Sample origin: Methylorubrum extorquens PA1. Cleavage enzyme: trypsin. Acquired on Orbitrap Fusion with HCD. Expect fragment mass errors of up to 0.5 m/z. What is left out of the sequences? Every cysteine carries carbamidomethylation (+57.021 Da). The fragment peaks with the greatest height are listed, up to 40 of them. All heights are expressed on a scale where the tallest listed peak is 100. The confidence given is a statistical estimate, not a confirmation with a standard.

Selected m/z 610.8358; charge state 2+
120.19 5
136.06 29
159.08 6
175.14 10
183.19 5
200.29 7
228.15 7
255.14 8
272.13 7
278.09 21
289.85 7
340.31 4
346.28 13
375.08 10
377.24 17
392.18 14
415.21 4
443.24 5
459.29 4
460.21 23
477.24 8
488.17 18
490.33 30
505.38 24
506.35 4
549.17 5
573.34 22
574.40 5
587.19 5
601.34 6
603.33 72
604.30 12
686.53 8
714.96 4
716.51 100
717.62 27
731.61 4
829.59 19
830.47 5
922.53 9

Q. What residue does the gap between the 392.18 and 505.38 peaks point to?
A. gap=113.20; residue=leucine or isoleucine (L/I); residue mass=113.08

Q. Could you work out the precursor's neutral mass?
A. 1219.657 Da, the result of (m/z minus 1.00728) times 2.

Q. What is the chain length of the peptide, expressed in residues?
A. 11 residues.

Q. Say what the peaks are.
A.
716.51	y6
603.33	y5
490.33	y4
136.06	Imm-Y
717.62	y6 isotope
505.38	b5
573.34	y10-H2O++
278.09	b3
829.59	y7
488.17	b5-NH3
377.24	y3
392.18	b4
604.30	y5 isotope
375.08	b4-NH3
175.14	y1
477.24	a5
272.13	y2-H2O
601.34	b6-NH3
830.47	y7 isotope
731.61	b7
506.35	b5 isotope
415.21	y7++

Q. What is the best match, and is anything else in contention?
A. GGYNIIILSDR 99%

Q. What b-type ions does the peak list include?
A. b3, b4, b5 and b7.

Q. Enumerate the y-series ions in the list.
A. y1, y3, y4, y5, y6 and y7.